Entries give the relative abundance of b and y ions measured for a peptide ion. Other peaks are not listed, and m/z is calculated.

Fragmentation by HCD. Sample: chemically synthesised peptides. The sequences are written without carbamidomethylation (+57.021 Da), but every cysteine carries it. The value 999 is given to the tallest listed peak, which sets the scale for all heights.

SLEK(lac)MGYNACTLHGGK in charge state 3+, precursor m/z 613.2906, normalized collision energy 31
147.113 444 y1
201.123 999 b2
204.134 107 y2
261.156 607 y3
330.166 634 b3
331.165 88 b5²⁺
359.676 5 b6²⁺
398.215 587 y4
511.299 180 y5
530.282 236 b4
589.275 173 y11²⁺
612.346 265 y6
661.323 45 b5
664.286 17 b11²⁺
718.344 102 b6
720.828 79 b12²⁺
772.377 52 y7
875.916 26 y15²⁺
881.407 32 b7
995.450 15 b8
1177.542 79 y11

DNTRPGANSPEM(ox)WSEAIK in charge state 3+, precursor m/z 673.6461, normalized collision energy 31
147.113 999 y1
230.077 124 b2
260.197 41 y2
331.234 98 y3
356.672 49 b7²⁺
413.694 16 b8²⁺
460.277 192 y4
487.226 237 b4
505.237 36 y8²⁺
505.736 33 b10²⁺
547.309 89 y5
553.763 234 y9²⁺
570.257 45 b11²⁺
584.279 14 b5
597.279 94 y10²⁺
641.300 48 b6
712.337 73 b7
718.330 54 y13²⁺
733.388 88 y6
780.331 116 b14²⁺
826.380 303 b8
880.423 117 y7
913.412 156 b9
1009.466 142 y8
1010.465 93 b10
1106.519 75 y9
1139.508 12 b11
1559.654 10 b14
1688.697 16 b15

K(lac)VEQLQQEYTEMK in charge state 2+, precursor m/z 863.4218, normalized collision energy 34
147.113 307 y1
278.153 509 y2
300.192 937 b2
407.196 195 y3
429.234 544 b3
508.244 529 y4
557.293 288 b4
670.377 175 b5
671.307 500 y5
800.349 378 y6
928.408 544 y7
1056.467 423 y8
1169.551 672 y9
1297.609 366 y10
1426.652 999 y11
1525.720 138 y12

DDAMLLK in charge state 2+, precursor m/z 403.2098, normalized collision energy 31
147.113 685 y1
231.061 675 b2
260.197 573 y2
302.098 265 b3
373.281 401 y3
433.139 52 b4
504.321 556 y4
546.223 22 b5
575.359 999 y5
659.307 21 b6
690.385 180 y6

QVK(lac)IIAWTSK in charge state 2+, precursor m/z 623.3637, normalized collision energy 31
147.113 371 y1
228.134 682 b2
234.145 459 y2
335.193 606 y3
428.250 386 b3
509.800 85 y8²⁺
521.272 359 y4
541.334 9 b4
592.309 499 y5
654.419 6 b5
705.393 999 y6
725.456 11 b6
818.477 665 y7
911.535 10 b7
1018.593 599 y8
1117.662 14 y9

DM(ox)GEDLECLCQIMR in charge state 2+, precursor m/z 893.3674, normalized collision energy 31
175.119 999 y1
263.070 581 b2
306.159 499 y2
320.091 376 b3
419.243 239 y3
449.134 142 b4
547.302 220 y4
564.161 165 b5
677.245 23 b6
707.333 30 y5
806.287 26 b7
835.854 35 y13²⁺
1109.490 259 y8

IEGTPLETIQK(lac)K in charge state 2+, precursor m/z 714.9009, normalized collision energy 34
147.113 297 y1
243.134 711 b2
300.155 266 b3
347.229 250 y2
401.203 70 b4
475.287 210 y3
498.256 26 b5
514.803 214 y8²⁺
588.372 168 y4
689.419 252 y5
818.462 254 y6
931.546 158 y7
1028.599 999 y8
1129.646 30 y9
1186.668 276 y10
1315.710 51 y11

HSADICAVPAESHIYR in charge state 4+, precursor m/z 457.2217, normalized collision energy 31
175.119 306 y1
225.098 93 b2
294.666 17 y4²⁺
296.135 25 b3
324.835 145 y8³⁺
338.182 165 y2
342.642 25 b6²⁺
378.161 24 b7²⁺
411.162 225 b4
438.222 133 y7²⁺
451.266 38 y3
486.749 999 y8²⁺
524.246 323 b5
536.283 132 y9²⁺
571.801 50 y10²⁺
588.325 657 y4
651.817 14 y11²⁺
675.357 166 y5
684.277 66 b6
755.314 254 b7
804.400 181 y6
826.380 3 b15²⁺
854.383 40 b8
875.437 189 y7
972.490 61 y8

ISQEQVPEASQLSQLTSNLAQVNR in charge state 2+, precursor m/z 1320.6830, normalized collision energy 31
175.119 361 y1
201.123 56 b2
289.162 668 y2
329.182 210 b3
388.230 472 y3
458.225 331 b4
516.289 665 y4
586.283 647 b5
587.326 832 y5
685.352 999 b6
700.410 270 y6
782.404 26 b7
814.453 183 y7
901.485 335 y8
911.447 55 b8
978.511 174 y18²⁺
982.484 44 b9
1002.533 580 y9
1028.045 61 y19²⁺
1069.516 22 b10
1115.617 252 y10
1197.575 46 b11
1243.675 88 y11
1264.141 76 y23²⁺
1310.659 35 b12
1330.707 269 y12
1443.791 82 y13
1571.850 122 y14
1638.833 6 b15
1658.882 85 y15
1729.919 25 y16
1858.962 43 y17
1956.015 470 y18

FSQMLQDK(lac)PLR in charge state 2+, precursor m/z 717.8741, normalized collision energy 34
175.119 314 y1
235.108 106 b2
288.203 47 y2
363.166 282 b3
385.256 540 y3
414.732 14 y6²⁺
471.274 17 y7²⁺
494.207 93 b4
585.372 801 y4
607.291 31 b5
700.399 522 y5
828.457 999 y6
850.376 19 b7
941.541 971 y7
1050.492 21 b8
1072.582 799 y8
1200.641 135 y9
1287.673 139 y10

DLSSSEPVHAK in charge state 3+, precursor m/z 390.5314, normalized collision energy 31
147.113 621 y1
178.108 19 y3²⁺
218.150 205 y2
229.118 297 b2
276.169 312 y5²⁺
316.150 76 b3
340.690 7 y6²⁺
355.209 395 y3
384.206 50 y7²⁺
403.182 14 b4
427.722 57 y8²⁺
454.277 59 y4
471.238 323 y9²⁺
527.780 16 y10²⁺
551.330 999 y5
619.257 13 b6
680.373 136 y6
716.310 7 b7
767.405 372 y7
854.437 33 y8

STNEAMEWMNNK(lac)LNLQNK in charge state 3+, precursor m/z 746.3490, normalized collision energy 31
147.113 999 y1
189.087 427 b2
195.111 40 y3²⁺
261.156 743 y2
303.130 45 b3
365.216 26 y6²⁺
389.214 200 y3
432.173 131 b4
465.274 159 y7²⁺
502.298 403 y4
503.210 106 b5
616.341 300 y5
644.838 262 y10²⁺
729.425 743 y6
737.877 152 y11²⁺
763.293 18 b7
929.541 198 y7
949.372 105 b8
1043.584 285 y8
1080.412 13 b9
1157.627 109 y9
1194.455 15 b10
1288.668 64 y10
1508.614 23 b12

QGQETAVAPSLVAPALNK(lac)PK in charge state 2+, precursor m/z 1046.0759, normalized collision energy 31
147.113 52 y1
186.087 99 b2
244.166 150 y2
314.146 158 b3
443.188 38 b4
444.282 76 y3
544.236 32 b5
558.325 50 y4
615.273 157 b6
653.890 15 y12²⁺
671.409 54 y5
689.409 30 y13²⁺
714.342 120 b7
742.446 21 y6
785.379 107 b8
839.499 340 y7
882.432 43 b9
910.536 293 y8
1009.604 112 y9
1082.548 26 b11
1122.688 21 y10
1209.720 46 y11
1252.653 29 b13
1306.773 999 y12
1377.810 506 y13
1476.878 92 y14
1547.916 49 y15
1648.963 46 y16